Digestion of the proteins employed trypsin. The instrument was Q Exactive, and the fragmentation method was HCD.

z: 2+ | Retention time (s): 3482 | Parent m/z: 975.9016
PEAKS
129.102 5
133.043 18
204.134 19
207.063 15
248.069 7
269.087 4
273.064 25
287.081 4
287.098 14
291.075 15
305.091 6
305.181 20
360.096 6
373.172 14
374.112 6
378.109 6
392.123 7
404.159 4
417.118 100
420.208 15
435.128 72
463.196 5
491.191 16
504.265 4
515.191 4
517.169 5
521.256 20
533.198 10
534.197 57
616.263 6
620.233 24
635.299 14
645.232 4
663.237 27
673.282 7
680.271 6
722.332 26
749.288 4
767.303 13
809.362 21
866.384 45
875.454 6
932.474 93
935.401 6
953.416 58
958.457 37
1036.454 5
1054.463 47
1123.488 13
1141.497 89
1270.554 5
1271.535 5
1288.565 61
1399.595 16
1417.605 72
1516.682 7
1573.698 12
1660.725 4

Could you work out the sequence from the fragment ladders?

Precursor record: m/z 975.9016 | charge 2+ | neutral mass 1949.789 Da.

The y ions, taken from the C-terminus, build up from water plus a proton (19.018):
y2 204.134: +185.116 = perhaps G + K (order unknown)
y3 305.181: +101.047 = T
y4 420.208: +115.027 = D
y5 521.256: +101.048 = T
y6 635.299: +114.043 = N
y7 722.332: +87.033 = S
y8 809.362: +87.030 = S
y9 866.384: +57.022 = G
y10 953.416: +87.032 = S
y11 1054.463: +101.047 = T
y12 1141.497: +87.034 = S
y13 1288.565: +147.068 = F
y14 1417.605: +129.040 = E
y15 1516.682: +99.077 = V
y16 1573.698: +57.016 = G
y17 1660.725: +87.027 = S
Last y ion to MH+: 290.07 = residues left unassigned

Reading the b ions from the N-terminus, with a proton (1.007) as the start:
b 291.075: +290.068 = residues left unassigned
b 378.109: +87.034 = S
b 435.128: +57.019 = G
b 534.197: +99.069 = V
b 663.237: +129.040 = E

That gives [290.068]SGVEFSTSGSSNTDT[185.116]; these steps do not settle the rest.

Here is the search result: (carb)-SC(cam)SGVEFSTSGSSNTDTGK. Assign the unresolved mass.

290.068 = (carb)-SC(cam) (calculated 290.068)
185.116 = GK (calculated 185.116)
Whole peptide: calculated 1949.791 Da, measured 1949.789.

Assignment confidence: fairly confident, 90%
Marked peaks: 204.134 [y2], 305.181 [y3], 420.208 [y4], 521.256 [y5], 635.299 [y6], 722.332 [y7], 809.362 [y8], 866.384 [y9], 953.416 [y10], 1054.463 [y11], 1141.497 [y12], 1288.565 [y13], 1417.605 [y14], 1516.682 [y15], 1573.698 [y16], 1660.725 [y17], 291.075 [b2], 378.109 [b3], 435.128 [b4], 534.197 [b5], 663.237 [b6], 129.102 [y1-H2O], 935.401 [y10-H2O], 1036.454 [y11-H2O], 1123.488 [y12-H2O], 1270.554 [y13-H2O], 1271.535 [y13-NH3], 1399.595 [y14-H2O], 273.064 [b2-H2O], 360.096 [b3-H2O], 417.118 [b4-H2O], 645.232 [b6-H2O], 248.069 [C(cam)S internal], 287.081 [C(cam)SG-H2O internal], 305.091 [C(cam)SG internal], 373.172 [SGVE internal], 404.159 [C(cam)SGV internal], 133.043 [imm C(cam)]